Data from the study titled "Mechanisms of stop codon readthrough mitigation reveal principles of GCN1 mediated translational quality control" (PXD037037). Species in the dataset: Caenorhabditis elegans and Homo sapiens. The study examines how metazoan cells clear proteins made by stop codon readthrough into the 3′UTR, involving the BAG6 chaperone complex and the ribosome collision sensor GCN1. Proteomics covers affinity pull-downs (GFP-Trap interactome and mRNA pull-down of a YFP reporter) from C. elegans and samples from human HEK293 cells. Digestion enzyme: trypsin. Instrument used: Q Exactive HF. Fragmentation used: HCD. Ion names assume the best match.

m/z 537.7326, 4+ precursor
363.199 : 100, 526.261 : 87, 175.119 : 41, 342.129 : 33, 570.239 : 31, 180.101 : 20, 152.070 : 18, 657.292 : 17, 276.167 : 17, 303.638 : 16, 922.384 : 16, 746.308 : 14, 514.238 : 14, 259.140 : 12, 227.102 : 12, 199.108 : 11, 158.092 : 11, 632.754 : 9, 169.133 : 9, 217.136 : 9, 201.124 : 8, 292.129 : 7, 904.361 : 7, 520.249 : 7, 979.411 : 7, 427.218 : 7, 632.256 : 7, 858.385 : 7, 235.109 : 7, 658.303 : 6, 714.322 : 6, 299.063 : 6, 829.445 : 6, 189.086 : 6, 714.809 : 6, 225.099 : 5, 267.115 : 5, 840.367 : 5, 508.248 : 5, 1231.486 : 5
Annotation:
ion	m/z
y3	363.20
y4	526.26
y1	175.12
internal PED	342.13
b5	570.24
y2	276.17
b8	922.38
b13 2+	746.31
y2-NH3	259.14
internal PE	227.10
internal PE-CO	199.11
y1-NH3	158.09
b11 2+ isotope	632.75
b11 2+	632.26
b8-CH4SO	858.39
internal ST	189.09
internal SH	225.10
y4-H2O	508.25
Possible sequences: {"LM[Oxidation]DHGQSHPEDIDMYSTR": "strong, 90%"}
Modified residues: oxidation on M2 | Elemental formula: C88H134N26O33S2 | Theoretical neutral mass: 2146.9048 Da | Precursor mass error: -1.6 ppm | Explained intensity: 68% | Backbone bonds with an ion: 8 of 17 | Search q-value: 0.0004 | Protein match: MICOS complex subunit MIC27 (APOOL, Q6UXV4) | Location: 250-267 | Neutral mass: 2146.901 Da